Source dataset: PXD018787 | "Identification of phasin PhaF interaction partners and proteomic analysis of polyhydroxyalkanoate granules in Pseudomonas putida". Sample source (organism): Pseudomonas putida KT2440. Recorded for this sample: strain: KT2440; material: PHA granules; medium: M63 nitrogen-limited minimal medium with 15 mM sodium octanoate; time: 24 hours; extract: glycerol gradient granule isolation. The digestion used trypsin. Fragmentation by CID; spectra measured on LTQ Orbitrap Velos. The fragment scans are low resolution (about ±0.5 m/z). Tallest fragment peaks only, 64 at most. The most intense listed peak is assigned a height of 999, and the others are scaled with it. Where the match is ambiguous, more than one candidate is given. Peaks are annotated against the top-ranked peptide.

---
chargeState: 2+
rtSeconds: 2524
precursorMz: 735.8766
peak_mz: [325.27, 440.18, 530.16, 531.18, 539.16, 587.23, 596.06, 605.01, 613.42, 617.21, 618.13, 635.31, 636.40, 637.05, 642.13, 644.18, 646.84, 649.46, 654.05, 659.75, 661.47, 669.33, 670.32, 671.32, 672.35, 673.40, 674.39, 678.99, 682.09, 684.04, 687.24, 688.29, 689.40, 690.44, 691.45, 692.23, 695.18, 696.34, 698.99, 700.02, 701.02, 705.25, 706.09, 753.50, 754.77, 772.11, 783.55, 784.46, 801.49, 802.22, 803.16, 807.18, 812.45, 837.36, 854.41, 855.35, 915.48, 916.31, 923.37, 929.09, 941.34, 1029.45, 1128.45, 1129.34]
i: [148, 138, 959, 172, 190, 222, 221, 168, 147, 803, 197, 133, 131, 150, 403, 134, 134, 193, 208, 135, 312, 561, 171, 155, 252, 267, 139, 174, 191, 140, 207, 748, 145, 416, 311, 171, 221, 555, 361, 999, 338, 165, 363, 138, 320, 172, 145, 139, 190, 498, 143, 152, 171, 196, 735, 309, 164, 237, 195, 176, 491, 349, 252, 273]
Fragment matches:
530.16,y(4)
617.21,y(5) +S
688.29,y(6) +A
802.22,y(7) +N
915.48,y(8) +L
1029.45,y(9) +N
1128.45,y(10) +V
669.33,b(6)
854.41,b(8) +NA
941.34,b(9) +S
539.16,b(5)-NH3
837.36,b(8)-NH3
923.37,b(9)-H2O
531.18,y(4) isotope
618.13,y(5) isotope
670.32,b(6) isotope
689.40,y(6) isotope
803.16,y(7) isotope
855.35,b(8) isotope
Top candidate: [Carbamidomethyl]-ATIVNLNASPEER
Chance of being right: 0.50